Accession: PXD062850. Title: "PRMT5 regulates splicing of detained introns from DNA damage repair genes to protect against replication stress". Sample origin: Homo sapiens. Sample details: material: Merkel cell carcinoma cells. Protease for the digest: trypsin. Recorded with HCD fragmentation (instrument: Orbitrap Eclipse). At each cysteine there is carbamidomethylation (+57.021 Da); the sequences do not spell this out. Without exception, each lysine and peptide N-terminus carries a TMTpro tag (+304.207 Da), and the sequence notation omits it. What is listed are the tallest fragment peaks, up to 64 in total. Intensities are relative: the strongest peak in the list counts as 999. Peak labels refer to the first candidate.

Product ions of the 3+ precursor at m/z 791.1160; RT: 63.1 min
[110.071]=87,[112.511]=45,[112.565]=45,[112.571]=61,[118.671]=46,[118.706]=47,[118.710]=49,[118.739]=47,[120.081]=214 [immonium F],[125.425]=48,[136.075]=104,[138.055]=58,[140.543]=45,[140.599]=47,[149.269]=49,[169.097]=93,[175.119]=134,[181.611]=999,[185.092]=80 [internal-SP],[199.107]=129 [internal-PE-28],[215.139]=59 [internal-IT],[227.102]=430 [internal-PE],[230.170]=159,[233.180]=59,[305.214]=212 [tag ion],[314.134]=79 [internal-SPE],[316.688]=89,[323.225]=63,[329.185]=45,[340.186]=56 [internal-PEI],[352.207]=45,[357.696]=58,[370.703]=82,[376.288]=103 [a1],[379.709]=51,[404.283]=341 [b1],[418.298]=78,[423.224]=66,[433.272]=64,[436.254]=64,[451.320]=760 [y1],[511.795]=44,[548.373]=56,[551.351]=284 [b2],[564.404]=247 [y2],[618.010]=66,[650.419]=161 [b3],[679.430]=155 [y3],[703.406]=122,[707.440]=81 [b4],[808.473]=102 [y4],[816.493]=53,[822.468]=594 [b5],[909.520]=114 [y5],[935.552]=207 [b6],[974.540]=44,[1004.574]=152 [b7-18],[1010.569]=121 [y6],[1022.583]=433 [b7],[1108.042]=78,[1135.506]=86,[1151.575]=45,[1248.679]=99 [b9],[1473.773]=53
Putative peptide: VFVGDLSPEITTEDIK - high
Mods: only the fixed ones
Formula: C95[13C]14H177N19[15N]4O34
Theoretical neutral mass: 2370.3179 Da
Bond coverage: 14 of 15
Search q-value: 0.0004
Stretches of unproven order: P8-E9